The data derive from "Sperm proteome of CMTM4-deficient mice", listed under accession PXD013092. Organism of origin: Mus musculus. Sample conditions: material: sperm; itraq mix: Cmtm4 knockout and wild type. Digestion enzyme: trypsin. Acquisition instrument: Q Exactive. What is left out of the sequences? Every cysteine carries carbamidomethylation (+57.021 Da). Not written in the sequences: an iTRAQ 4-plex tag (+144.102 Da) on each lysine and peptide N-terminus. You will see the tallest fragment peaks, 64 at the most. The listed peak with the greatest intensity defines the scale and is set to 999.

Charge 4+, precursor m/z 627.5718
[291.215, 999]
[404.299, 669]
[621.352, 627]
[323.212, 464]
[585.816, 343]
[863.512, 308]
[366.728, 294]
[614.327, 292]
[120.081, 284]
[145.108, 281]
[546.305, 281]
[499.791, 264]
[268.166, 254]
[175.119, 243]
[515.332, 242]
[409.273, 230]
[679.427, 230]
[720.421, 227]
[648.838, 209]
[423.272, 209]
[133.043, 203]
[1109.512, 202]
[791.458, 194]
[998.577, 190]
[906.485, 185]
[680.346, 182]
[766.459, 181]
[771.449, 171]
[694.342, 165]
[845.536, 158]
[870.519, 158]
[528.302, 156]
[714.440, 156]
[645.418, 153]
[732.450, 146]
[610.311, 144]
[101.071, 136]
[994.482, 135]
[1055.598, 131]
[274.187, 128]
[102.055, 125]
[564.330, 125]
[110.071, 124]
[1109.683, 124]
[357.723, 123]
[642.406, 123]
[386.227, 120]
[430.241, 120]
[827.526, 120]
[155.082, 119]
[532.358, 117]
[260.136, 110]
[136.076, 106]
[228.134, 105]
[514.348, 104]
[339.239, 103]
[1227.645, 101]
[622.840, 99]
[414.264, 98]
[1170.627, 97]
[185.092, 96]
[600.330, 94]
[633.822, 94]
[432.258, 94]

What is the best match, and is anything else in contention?
LLRDEVQGN[Deamidated]GCEQPSFQIK (confidence 0.99)

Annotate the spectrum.
- 291.215: y1
- 404.299: y2
- 532.358: y3
- 679.427: y4
- 766.459: y5
- 863.512: y6
- 432.258: y6(2+)
- 642.406: b4
- 771.449: b5
- 386.227: b5(2+)
- 870.519: b6
- 998.577: b7
- 499.791: b7(2+)
- 1055.598: b8
- 528.302: b8(2+)
- 1170.627: b9
- 585.816: b9(2+)
- 1227.645: b10
- 614.327: b10(2+)
- 694.342: b11(2+)
- 274.187: y1-NH3
- 514.348: y3-H2O
- 515.332: y3-NH3
- 185.092: int PS
- 228.134: int VQ
- 101.071: Imm-Q
- 102.055: Imm-E
- 120.081: Imm-F
- 133.043: Imm-C(cam)
- 145.108: tag ion

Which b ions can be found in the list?
b4, b5, b6, b7, b8, b9, b10 and b11.

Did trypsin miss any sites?
1 altogether: after R3.

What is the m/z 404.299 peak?
The peak at m/z 404.299 is y2: the last 2 residues (IK), charge 1+.